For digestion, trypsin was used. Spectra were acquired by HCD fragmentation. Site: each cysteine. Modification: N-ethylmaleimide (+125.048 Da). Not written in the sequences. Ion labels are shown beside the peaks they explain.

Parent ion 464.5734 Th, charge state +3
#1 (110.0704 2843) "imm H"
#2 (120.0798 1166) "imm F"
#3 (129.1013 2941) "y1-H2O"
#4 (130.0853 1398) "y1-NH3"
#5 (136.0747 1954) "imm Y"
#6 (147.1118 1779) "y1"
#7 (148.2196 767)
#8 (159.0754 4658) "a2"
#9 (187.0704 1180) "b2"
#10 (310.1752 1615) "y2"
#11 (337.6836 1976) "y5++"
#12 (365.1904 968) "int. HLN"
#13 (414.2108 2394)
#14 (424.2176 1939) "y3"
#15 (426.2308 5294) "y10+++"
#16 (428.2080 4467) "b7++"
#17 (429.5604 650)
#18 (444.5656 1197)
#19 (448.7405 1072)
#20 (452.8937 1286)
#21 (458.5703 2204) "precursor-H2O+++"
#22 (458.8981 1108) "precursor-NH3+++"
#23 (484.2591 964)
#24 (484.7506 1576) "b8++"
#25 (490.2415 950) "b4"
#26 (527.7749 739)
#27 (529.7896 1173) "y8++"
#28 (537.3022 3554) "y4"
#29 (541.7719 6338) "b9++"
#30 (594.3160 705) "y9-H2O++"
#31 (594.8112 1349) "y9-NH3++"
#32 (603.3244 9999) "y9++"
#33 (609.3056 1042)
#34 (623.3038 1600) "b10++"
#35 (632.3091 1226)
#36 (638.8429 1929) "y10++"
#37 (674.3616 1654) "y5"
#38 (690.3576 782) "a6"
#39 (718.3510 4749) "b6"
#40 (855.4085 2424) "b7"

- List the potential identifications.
  DAFRVEHLNYK
Estimated confidence: confident